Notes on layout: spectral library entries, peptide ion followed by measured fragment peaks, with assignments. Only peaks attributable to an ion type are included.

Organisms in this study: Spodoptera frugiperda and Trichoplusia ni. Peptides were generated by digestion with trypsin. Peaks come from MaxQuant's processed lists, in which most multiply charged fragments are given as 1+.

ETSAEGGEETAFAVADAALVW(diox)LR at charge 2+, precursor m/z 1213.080
120.081;17.2 F immonium
159.077;17.2 SA internal
175.119;39.5 y1
187.072;17.2 EG internal
201.087;15.5 AE internal
213.087;16.4 b2-H2O
231.098;8.9 b2
244.093;14.5 EGG internal
258.109;10.6 AEG internal
259.093;8.8 EE internal
288.120;12.0 SAE internal
288.203;22.8 y2
300.119;17.8 b3-H2O
316.114;8.1 GEE internal
371.156;23.2 b4-H2O
373.135;19.3 EGGE internal
389.166;9.3 b4
489.247;64.0 y3-NH3
500.201;11.8 b5-H2O
506.275;35.8 y3
557.219;8.3 b6-H2O
605.340;24.0 y4
718.424;23.5 y5
743.286;9.2 b8-H2O
789.463;25.3 y6
860.499;98.6 y7
975.525;42.5 y8
1046.563;100.0 y9
1145.634;69.4 y10
1216.674;95.9 y11
1363.737;96.9 y12
1434.771;54.8 y13
1535.815;49.4 y14
1664.858;36.5 y15
1850.947;8.1 y17
1907.944;26.7 y18
Est. probability: 90%